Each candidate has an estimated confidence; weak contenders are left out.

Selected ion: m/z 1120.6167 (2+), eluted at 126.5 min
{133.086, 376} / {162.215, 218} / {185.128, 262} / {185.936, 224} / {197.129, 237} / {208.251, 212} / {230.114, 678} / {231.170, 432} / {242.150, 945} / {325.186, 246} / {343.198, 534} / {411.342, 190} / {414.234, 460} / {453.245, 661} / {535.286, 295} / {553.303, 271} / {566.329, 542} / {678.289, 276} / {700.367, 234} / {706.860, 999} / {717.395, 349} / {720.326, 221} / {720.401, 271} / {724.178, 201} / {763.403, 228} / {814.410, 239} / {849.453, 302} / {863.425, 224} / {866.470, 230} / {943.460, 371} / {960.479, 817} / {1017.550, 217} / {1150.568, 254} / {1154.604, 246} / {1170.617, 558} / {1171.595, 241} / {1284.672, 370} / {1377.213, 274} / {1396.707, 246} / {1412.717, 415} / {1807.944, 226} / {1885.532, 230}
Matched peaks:
231.17  y2 +VL
242.15  b3 +AGL
717.40  b7
960.48  b9 +NE
1170.62  b11 +PI
1412.72  b13 +NQ
553.30  b6-NH3
700.37  b7-NH3
814.41  b8-NH3
943.46  b9-NH3
1807.94  b17-H2O
325.19  PIN internal
343.20  TQI internal
414.23  QIAT internal
453.25  PINQ internal
566.33  PINQI internal
Assignment: AGLITNFNEPINQIATQIAVL (0.85) or something unlisted (0.15)
Precursor error: -1.1 ppm
Matched intensity: 49%
Bond coverage: 6 of 20
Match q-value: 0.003
Protein: Importin-11 (IPO11, Q9UI26)
Location: 92-112
Termini: one end was not made by the enzyme
Residues whose order the peaks leave open: A1-L3, I4-F7, N8-E9, P10-I11, N12-Q13, I14-A19, V20-L21

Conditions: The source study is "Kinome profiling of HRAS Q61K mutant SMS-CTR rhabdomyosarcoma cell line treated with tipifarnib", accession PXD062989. Sample origin: Homo sapiens. Experimental condition: strain: SMS-CTR; material: rhabdomyosarcoma cell line; genotype: HRAS Q61K mutant; extract: multiplexed kinase inhibitor bead enrichment. Peptides were produced with trypsin as the protease. Note that the data were acquired on Q Exactive HF with HCD fragmentation.